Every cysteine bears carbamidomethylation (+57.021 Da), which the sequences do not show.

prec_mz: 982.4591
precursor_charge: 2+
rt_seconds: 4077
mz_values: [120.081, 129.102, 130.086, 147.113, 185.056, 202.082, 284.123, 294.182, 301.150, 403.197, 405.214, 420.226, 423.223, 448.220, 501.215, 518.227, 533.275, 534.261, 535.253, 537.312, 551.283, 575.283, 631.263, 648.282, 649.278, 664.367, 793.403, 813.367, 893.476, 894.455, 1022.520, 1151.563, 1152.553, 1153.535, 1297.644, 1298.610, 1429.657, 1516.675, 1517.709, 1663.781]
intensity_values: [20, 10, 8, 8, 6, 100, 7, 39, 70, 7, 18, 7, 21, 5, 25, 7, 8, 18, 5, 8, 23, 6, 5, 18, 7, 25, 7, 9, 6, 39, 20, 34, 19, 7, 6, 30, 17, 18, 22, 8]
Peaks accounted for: b2 at 202.082, b3 at 301.150, y7 at 894.455, y2 at 294.182, y9 at 1151.563, y10 at 1298.610, y5 at 664.367, y4 at 551.283, y3 at 423.223, immonium F at 120.081, y8 at 1022.520, y3-H2O at 405.214, y4-NH3 at 534.261, b6-H2O at 648.282, y12 at 1516.675, y11 at 1429.657, y1-H2O at 129.102, b7 at 813.367, y1 at 147.113, y1-NH3 at 130.086, y13 at 1663.781, y4-H2O at 533.275, b6-NH3 at 649.278, b3-NH3 at 284.123, a4 at 420.226, b5-NH3 at 518.227, y6 at 793.403, b2-NH3 at 185.056, b5 at 535.253, b4 at 448.220
Leading candidate: SNVFSMFEQTQ(deam)IQEFK
How sure: 0.90
Alternative assignments: SNVFSMFEQ(deam)TQIQEFK, probability 0.10
The peaks do not settle the modification site.
Modified residues: deamidation on Q11 | Monoisotopic mass: 1962.9033 Da | Precursor mass error: +0.2 ppm | Share of listed intensity explained: 85% | Backbone bonds with an ion: 14 of 15 | Protein match: Myosin regulatory light chain 2, ventricular/cardiac muscle isoform (MYL2, P10916) | Position in protein: 15-30 | Measured neutral mass: 1962.904 Da | Stretches of unproven order: S1-N2

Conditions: The sample was taken from Homo sapiens. Precursors were fragmented using HCD.